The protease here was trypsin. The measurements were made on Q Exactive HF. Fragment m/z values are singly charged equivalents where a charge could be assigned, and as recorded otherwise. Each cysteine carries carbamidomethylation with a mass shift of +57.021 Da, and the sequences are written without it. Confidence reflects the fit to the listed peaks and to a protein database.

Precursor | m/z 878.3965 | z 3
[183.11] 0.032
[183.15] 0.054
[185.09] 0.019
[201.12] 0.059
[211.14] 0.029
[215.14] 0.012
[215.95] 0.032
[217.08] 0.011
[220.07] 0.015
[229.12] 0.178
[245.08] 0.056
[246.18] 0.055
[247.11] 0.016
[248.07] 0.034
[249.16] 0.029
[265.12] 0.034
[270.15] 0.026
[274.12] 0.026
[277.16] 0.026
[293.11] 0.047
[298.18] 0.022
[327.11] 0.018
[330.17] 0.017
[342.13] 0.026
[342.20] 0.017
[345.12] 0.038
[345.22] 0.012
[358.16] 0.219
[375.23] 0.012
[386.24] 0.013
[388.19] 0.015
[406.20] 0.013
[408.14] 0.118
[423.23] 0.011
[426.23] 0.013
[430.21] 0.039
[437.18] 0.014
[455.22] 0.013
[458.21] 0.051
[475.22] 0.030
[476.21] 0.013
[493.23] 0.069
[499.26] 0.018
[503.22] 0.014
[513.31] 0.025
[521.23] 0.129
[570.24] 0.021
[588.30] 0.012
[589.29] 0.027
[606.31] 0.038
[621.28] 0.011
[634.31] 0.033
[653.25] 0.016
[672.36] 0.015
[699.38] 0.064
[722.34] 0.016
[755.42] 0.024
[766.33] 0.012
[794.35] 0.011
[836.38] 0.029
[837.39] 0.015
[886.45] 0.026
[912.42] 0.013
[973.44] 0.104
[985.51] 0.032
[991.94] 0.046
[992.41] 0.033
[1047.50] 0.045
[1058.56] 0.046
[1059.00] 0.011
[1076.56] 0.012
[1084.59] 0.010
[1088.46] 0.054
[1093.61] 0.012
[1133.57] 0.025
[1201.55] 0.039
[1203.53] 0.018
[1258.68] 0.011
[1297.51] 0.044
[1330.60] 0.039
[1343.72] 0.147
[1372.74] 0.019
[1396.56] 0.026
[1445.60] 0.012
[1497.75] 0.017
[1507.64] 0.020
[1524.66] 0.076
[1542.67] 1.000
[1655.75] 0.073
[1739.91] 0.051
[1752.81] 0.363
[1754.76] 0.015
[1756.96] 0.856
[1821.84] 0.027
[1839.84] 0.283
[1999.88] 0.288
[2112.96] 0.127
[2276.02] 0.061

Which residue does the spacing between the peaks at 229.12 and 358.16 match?
For a gap of 129.04, the match is glutamate (E), with residue mass 129.04.

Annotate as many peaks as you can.
183.15  int. PL-CO
185.09  int. SP
201.12  a2
211.14  int. PL
217.08  int. DE-CO
220.07  int. CS-CO
229.12  b2
245.08  int. DE
246.18  y2
248.07  int. CS
249.16  int. YL-CO
265.12  int. EY-CO
274.12  int. LC
277.16  int. YL
293.11  int. EY
298.18  int. SPL
327.11  int. CSP-H2O
330.17  a3
342.13  int. PDE
345.12  int. CSP
358.16  b3
375.23  y3
388.19  int. EYL-H2O
406.20  int. EYL
408.14  int. DEY
423.23  int. PLPD
437.18  int. YLC
458.21  int. LCSP
493.23  a4
503.22  b4-H2O
521.23  b4
570.24  int. PDEID
606.31  a5
634.31  b5
722.34  y6
836.38  y7
973.44  y8
991.94  y17-NH3^2
1088.46  y9
1201.55  y10
1330.60  y11
1524.66  y13-H2O
1542.67  y13
1655.75  y14
1752.81  y15
1821.84  y16-H2O
1839.84  y16
1999.88  y17
2112.96  y18
2276.02  y19

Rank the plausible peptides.
1) LDEYLCSPLPDEIDHNSMEEVK - 99%

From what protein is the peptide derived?
Chloride intracellular channel 4 (clic4, Q7ZTT4), residues 150 to 171.

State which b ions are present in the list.
b2, b3, b4 and b5.

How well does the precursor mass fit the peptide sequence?
Referenced to the computed m/z of 878.3964, the error is +0.1 ppm.